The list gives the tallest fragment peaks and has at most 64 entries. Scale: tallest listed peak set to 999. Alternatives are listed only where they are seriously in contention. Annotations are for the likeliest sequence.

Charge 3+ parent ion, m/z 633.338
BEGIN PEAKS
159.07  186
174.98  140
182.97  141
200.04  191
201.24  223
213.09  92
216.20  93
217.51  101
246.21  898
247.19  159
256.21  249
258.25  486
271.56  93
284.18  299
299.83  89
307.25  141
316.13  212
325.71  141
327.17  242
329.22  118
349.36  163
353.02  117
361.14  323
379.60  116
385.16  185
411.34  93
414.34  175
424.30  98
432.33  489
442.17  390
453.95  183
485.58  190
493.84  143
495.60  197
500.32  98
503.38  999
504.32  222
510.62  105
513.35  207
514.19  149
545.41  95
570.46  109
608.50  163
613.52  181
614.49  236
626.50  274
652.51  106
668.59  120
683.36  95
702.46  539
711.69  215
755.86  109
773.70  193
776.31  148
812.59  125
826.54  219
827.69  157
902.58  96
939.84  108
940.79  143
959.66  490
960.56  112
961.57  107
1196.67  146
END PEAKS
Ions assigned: 246.21 is y2+; 258.25 is b3+; 361.14 is y3+; 414.34 is y4-H2O+ or a5+; 424.30 is b5-H2O+; 432.33 is y4+; 442.17 is b5+; 503.38 is y5+; 504.32 is y5+ iso1; 513.35 is b6+; 608.50 is b7-H2O+; 626.50 is b7+; 702.46 is y7+; 826.54 is b9+; 902.58 is y9+; 959.66 is y10+; 960.56 is y10+ iso1; 1196.67 is b13+
Candidate peptides:
- SGLLAALAEIGEAAQAADAR | 99%
Modified residues: none; Monoisotopic mass: 1896.9905 Da; Backbone bonds with an ion: 12 of 19; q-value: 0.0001; Observed mass: 1896.992 Da; Residues the ladder does not order: S1-L3, L4-A5, A8-E9, E12-A13, A14-Q15, A19-R20

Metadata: Sample organism: Methylorubrum extorquens PA1. Sample conditions: strain: PA1; material: bacterial cells. Digestion of the proteins employed trypsin. Acquired on Orbitrap Fusion with HCD. Expect fragment mass errors of up to 0.5 m/z.